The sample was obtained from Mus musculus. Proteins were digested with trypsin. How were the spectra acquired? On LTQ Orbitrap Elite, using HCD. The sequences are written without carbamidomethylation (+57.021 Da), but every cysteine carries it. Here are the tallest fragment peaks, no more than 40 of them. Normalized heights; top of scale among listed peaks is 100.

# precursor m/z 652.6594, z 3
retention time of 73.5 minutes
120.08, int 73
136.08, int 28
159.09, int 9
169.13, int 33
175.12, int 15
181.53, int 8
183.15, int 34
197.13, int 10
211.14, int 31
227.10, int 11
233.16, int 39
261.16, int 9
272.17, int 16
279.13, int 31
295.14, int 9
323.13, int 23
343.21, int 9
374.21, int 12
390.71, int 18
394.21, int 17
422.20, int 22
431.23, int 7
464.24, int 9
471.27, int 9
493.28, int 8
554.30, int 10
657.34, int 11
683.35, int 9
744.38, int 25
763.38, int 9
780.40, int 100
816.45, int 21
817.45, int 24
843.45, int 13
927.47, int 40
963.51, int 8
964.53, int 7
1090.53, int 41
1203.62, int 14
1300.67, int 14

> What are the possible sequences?
(pyro)-QNPVYAPLYFPEELHR
Reliability: almost certain
Also possible: none in contention

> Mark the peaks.
- 175.12: y(1)
- 554.30: y(4)
- 683.35: y(5)
- 780.40: y(6)
- 390.71: y(6)^2
- 927.47: y(7)
- 464.24: y(7)^2
- 1090.53: y(8)
- 1203.62: y(9)
- 1300.67: y(10)
- 323.13: b(3)
- 422.20: b(4)
- 295.14: a(3)
- 394.21: a(4)
- 169.13: internal PV-CO
- 183.15: internal PL-CO
- 197.13: internal PV
- 211.14: internal PL
- 227.10: internal PE
- 374.21: internal PLY
- 431.23: internal PVYA
- 120.08: immonium F
- 136.08: immonium Y

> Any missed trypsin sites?
No missed sites.